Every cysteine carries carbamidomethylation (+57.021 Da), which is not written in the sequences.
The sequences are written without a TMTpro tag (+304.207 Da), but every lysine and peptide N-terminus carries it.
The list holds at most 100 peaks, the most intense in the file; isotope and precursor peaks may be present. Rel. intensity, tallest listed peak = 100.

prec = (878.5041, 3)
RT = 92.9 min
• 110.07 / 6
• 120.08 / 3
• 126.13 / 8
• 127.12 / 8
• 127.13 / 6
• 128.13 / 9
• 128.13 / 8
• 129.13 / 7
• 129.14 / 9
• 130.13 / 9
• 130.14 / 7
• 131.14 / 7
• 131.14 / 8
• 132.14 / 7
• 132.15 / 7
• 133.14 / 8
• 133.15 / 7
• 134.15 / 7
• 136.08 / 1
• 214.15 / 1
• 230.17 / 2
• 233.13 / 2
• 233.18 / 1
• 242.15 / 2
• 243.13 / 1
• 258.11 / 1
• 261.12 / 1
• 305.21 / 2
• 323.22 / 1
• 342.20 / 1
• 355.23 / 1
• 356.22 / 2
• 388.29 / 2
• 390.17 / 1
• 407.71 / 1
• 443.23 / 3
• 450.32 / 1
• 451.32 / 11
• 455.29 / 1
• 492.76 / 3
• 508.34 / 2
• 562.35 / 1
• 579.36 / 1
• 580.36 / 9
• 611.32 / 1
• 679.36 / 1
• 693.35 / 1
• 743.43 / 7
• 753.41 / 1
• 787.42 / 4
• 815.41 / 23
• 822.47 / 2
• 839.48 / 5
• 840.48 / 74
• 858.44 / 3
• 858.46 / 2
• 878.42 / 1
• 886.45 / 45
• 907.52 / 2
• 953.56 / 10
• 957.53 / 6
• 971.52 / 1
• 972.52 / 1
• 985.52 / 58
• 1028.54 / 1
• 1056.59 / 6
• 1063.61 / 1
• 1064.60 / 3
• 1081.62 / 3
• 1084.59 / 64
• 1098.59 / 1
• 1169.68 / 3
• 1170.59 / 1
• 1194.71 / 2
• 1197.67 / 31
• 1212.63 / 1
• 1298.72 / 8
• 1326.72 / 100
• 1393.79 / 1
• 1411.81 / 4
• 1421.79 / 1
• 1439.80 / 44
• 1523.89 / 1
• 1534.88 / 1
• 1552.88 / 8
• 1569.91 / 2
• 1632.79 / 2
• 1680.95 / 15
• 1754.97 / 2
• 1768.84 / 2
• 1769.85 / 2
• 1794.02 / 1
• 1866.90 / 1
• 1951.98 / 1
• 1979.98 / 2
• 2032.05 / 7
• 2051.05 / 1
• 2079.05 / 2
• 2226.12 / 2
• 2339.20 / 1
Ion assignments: 451.32 (y(1) +K); 580.36 (y(2) +E); 743.43 (y(3) +Y); 840.48 (y(4) +P); 953.56 (y(5) +I); 1081.62 (y(6) +Q); 1194.71 (y(7) +L); 815.41 (b(5)); 886.45 (b(6) +A); 985.52 (b(7) +V); 1084.59 (b(8) +V); 1197.67 (b(9) +L); 1326.72 (b(10) +E); 1439.80 (b(11) +L); 1552.88 (b(12) +L); 1680.95 (b(13) +Q); 1794.02 (b(14) +I); 562.35 (y(2)-18); 822.47 (y(4)-18); 1063.61 (y(6)-18); 1064.60 (y(6)-17); 1421.79 (b(11)-18); 1534.88 (b(12)-18); 787.42 (a(5)); 858.46 (a(6)); 957.53 (a(7)); 1056.59 (a(8)); 1169.68 (a(9)); 1298.72 (a(10)); 1411.81 (a(11)); 214.15 (internal-LQ-28); 233.13 (internal-PY-28); 242.15 (internal-LQ); 243.13 (internal-LE); 261.12 (internal-PY); 342.20 (internal-VLE); 355.23 (internal-LLQ); 356.22 (internal-LEL); 390.17 (internal-PYE); 455.29 (internal-VLEL); 110.07 (H immonium); 136.08 (Y immonium); 305.21 (cleaved tag); 126.13 (reporter); 127.12 (reporter); 127.13 (reporter); 128.13 (reporter); 128.13 (reporter); 129.13 (reporter); 129.14 (reporter); 130.13 (reporter); 130.14 (reporter); 131.14 (reporter); 131.14 (reporter); 132.14 (reporter); 132.15 (reporter); 133.14 (reporter); 133.15 (reporter); 134.15 (reporter)
Peptide: NMGAHAVVLELLQIPYEK, 0.99
Calculated mass: 2632.4908 Da | From protein: Inositol 1,4,5-trisphosphate-gated calcium channel ITPR1 (Itpr1, P29994) | Species: Rattus norvegicus | Observed mass: 2632.490 Da | Order taken from the database: N1-H5

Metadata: The specimen is from Rattus norvegicus. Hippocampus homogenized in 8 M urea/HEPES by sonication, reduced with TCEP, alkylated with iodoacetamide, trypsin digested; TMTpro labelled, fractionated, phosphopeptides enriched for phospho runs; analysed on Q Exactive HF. Sample details: material: hippocampus; time: young adult (8 weeks old at start); tmt mix: ethanol gavage and water gavage rats; fraction: 16. The peptides come from proteins digested with trypsin. The data come from Q Exactive HF.